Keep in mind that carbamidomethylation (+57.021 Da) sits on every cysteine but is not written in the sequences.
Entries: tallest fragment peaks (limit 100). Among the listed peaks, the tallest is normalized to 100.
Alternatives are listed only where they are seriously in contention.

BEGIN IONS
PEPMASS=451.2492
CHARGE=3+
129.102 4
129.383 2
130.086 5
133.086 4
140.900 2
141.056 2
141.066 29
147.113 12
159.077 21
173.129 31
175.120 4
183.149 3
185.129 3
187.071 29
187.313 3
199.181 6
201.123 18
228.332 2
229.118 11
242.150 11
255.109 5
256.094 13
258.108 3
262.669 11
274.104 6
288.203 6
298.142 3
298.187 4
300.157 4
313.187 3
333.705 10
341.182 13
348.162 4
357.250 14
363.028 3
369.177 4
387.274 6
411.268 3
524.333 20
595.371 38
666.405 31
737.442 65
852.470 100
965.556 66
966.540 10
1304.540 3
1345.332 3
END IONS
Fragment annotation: {"a2": 159.077, "int(SL-CO)": 173.129, "y1": 175.120, "b2": 187.071, "int(SL)": 201.123, "int(LD)": 229.118, "b3-H2O": 256.094, "int(DAA)": 258.108, "y4(2+)": 262.669, "b3": 274.104, "y2": 288.203, "y5(2+)": 298.187, "int(LDA)": 300.157, "y6(2+)": 333.705, "b4-H2O": 369.177, "y3": 387.274, "y4": 524.333, "y5": 595.371, "y6": 666.405, "y7": 737.442, "y8": 852.470, "y9": 965.556}
What it could be:
#1 ADSLLDAAAHVLR 0.99
Mods: none
Formula: C58H98N18O19
Calculated mass: 1350.7256 Da
Precursor mass error: +0.2 ppm
Explained intensity: 77%
Cleavages seen: 11 of 12
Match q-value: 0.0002
Species: Trichoplusia ni
Order taken from the database: A1-D2

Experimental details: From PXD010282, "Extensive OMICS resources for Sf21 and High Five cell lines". The study covers Spodoptera frugiperda and Trichoplusia ni. Digestion: trypsin. The peak lists were processed by MaxQuant, which moves fragments of known charge to their 1+ m/z.